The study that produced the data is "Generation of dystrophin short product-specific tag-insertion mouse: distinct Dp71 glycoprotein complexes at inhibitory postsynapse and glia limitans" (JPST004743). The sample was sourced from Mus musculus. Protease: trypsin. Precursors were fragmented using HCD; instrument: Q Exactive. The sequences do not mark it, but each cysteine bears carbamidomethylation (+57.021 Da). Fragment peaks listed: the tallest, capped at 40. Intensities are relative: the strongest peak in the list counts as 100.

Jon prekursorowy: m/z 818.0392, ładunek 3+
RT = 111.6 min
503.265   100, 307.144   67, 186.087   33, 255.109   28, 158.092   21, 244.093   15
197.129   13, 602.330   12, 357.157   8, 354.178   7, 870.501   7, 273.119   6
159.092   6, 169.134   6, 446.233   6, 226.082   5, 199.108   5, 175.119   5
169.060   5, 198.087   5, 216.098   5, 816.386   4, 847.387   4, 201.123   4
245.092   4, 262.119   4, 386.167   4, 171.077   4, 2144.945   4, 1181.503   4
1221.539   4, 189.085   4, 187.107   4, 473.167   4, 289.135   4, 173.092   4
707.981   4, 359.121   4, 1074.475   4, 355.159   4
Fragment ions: y4 at 503.265 | y2 at 307.144 | b2 at 186.087 | b3-H2O at 255.109 | a2 at 158.092 | int(QD) at 244.093 | int(VP) at 197.129 | y5 at 602.330 | int(PVC) at 357.157 | b4-H2O at 354.178 | b3 at 273.119 | int(VP-CO) at 169.134 | b2-NH3 at 169.060 | int(TN-H2O) at 198.087 | int(TN) at 216.098 | int(FN) at 262.119 | int(QDAA) at 386.167 | int(ST-H2O) at 171.077 | y10 at 1221.539 | int(ST) at 189.085 | int(SV) at 187.107 | y2-H2O at 289.135 | int(AT) at 173.092 | int(END) at 359.121 | y9 at 1074.475 | b4-NH3 at 355.159
Possible identities: {"NASVQDAATNSTAFNENDVPVCK": "90%"}
Matched intensity: 85%
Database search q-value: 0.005
Protein: Band 4.1-like protein 5 (Epb41l5, Q8BGS1)
Residues: 587-609
Species: Mus musculus
Precursor neutral mass: 2451.096 Da